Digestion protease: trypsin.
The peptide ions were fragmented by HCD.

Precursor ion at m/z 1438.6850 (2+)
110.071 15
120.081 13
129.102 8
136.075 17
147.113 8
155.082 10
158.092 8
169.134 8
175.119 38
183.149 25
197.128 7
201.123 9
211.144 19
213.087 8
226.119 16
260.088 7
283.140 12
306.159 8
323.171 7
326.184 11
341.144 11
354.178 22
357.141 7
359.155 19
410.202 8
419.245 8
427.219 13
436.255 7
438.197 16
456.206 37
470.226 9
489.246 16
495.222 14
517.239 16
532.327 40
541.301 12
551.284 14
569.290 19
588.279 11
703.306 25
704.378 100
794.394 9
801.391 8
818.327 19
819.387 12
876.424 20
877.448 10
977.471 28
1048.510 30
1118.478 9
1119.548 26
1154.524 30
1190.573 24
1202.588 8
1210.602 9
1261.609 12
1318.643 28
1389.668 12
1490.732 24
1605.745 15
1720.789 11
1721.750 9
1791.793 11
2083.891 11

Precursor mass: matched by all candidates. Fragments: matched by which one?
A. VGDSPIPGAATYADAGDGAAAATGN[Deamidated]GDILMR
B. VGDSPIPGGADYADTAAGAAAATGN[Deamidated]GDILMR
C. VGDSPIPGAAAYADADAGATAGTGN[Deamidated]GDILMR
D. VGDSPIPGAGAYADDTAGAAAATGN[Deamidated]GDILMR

Answer: D
The matched b and y ions number 18 for A, 18 for B, 13 for C and 23 for D.

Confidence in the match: high
Matched peaks:
a2 129.10
imm. Y 136.08
internal PG 155.08
y1-NH3 158.09
y1 175.12
internal PI-CO 183.15
internal PI 211.14
internal PGA 226.12
internal GDS 260.09
internal PGAG 283.14
y2 306.16
b4-H2O 341.14
internal PGAGA 354.18
internal GDSP 357.14
b4 359.16
y3 419.25
internal PIPGA 436.26
b5-H2O 438.20
b5 456.21
internal PGAGAY 517.24
y4 532.33
a6 541.30
b6-H2O 551.28
b6 569.29
y6 704.38
b9 794.39
y7-H2O 801.39
y7 819.39
y8 876.42
y9 977.47
y10 1048.51
y11 1119.55
y25²⁺ 1154.52
y12 1190.57
y13 1261.61
y14 1318.64
y15 1389.67
y16 1490.73
y17 1605.75
y18 1720.79
y19 1791.79